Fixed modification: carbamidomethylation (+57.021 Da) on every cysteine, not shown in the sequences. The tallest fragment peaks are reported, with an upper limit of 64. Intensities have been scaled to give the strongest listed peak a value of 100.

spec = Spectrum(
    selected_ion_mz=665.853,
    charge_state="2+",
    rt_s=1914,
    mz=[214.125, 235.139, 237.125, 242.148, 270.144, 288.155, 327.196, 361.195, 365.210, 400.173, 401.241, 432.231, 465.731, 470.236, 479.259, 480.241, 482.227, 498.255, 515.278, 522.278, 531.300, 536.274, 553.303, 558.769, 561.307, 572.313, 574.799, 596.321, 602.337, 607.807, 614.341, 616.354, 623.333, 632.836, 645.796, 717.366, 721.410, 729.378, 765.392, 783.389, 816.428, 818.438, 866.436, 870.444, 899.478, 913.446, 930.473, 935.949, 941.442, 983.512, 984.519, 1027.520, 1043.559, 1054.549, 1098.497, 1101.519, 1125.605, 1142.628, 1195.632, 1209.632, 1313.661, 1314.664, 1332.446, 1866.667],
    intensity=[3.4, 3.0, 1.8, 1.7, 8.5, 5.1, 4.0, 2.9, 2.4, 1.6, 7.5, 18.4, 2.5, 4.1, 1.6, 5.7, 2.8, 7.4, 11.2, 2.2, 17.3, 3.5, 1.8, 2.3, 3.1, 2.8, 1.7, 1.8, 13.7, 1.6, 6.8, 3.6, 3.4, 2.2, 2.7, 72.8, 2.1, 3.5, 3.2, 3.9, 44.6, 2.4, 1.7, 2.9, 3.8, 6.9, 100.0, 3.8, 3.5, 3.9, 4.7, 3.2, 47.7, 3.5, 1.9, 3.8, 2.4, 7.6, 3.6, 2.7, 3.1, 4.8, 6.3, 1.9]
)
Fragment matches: 361.20 is y2, 432.23 is y3, 531.30 is y4, 602.34 is y5, 717.37 is y6, 816.43 is y7, 930.47 is y8, 465.73 is y8^2, 1043.56 is y9, 522.28 is y9^2, 1142.63 is y10, 288.16 is b3, 401.24 is b4, 515.28 is b5, 614.34 is b6, 729.38 is b7, 899.48 is b9, 913.45 is y8-17, 1125.61 is y10-17, 270.14 is b3-18, 498.26 is b5-17, 783.39 is b8-17, 242.15 is AVA internal
Candidates, best first:
- STVLNVDAVAWR (99%)
Monoisotopic mass: 1329.7041 Da
Bonds covered: 9 of 11
Source protein: Protein transport protein SEC13 (PDIGIT_LOCUS573, A0A9W4U384)
Protein positions: 288-299
Taxon: Periconia digitata
Order not shown by the fragments: S1-T2, W11-R12

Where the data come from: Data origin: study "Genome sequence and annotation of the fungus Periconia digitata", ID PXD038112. This one is from Periconia digitata. Sample conditions: strain: Y3 (CNCM I-4278); material: mycelium. Protease: trypsin. Spectra from timsTOF Pro.